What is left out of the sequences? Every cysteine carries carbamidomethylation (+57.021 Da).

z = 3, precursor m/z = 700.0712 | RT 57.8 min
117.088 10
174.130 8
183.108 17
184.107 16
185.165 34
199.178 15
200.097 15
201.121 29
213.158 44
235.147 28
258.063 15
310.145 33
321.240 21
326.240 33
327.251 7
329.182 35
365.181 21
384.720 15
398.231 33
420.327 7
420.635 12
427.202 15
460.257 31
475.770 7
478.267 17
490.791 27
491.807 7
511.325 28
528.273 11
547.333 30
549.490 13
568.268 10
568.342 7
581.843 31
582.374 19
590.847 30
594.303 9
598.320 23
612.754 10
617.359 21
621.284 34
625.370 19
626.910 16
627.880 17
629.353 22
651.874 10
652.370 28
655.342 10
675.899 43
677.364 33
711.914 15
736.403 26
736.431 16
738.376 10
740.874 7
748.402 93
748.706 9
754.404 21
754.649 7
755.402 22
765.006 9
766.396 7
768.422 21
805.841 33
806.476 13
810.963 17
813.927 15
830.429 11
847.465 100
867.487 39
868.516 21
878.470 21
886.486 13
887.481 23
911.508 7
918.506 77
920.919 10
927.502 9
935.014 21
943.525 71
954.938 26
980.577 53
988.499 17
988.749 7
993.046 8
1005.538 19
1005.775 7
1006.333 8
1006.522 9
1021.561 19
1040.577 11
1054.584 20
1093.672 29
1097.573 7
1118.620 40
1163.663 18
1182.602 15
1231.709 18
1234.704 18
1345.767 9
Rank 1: LVIGGAGGELIISAVAQAIMSK
Chance of being right: 0.99
Mods: none
Monoisotopic mass: 2097.1868 Da
Precursor error: +2.4 ppm
Backbone bonds with an ion: 16 of 21
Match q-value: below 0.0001
Measured neutral mass: 2097.192 Da
Ion assignments: [(185.165, "a2"), (201.121, "internal-IS"), (213.158, "b2"), (326.240, "b3"), (329.182, "internal-SAVA"), (365.181, "y3"), (460.257, "y4-H2O"), (478.267, "y4"), (511.325, "b6"), (568.342, "b7"), (625.370, "b8"), (629.353, "y20 3+"), (677.364, "y6"), (736.403, "b9-H2O"), (748.402, "y7"), (754.404, "b9"), (830.429, "y8-NH3"), (847.465, "y8"), (867.487, "b10"), (878.470, "y19-NH3 2+"), (918.506, "y9"), (935.014, "y20-NH3 2+"), (943.525, "y20 2+"), (980.577, "b11"), (988.499, "y10-NH3"), (993.046, "y21 2+"), (1005.538, "y10"), (1093.672, "b12"), (1118.620, "y11"), (1231.709, "y12")]

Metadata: This sample is of Homo sapiens origin. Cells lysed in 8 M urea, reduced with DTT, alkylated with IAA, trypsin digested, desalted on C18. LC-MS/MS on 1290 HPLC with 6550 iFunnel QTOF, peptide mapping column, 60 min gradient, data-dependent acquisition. Sample details: strain: HepaRG; material: differentiated HepaRG cells. Digestion protease: trypsin. Recorded on 6550 iFunnel Q-TOF LC/MS.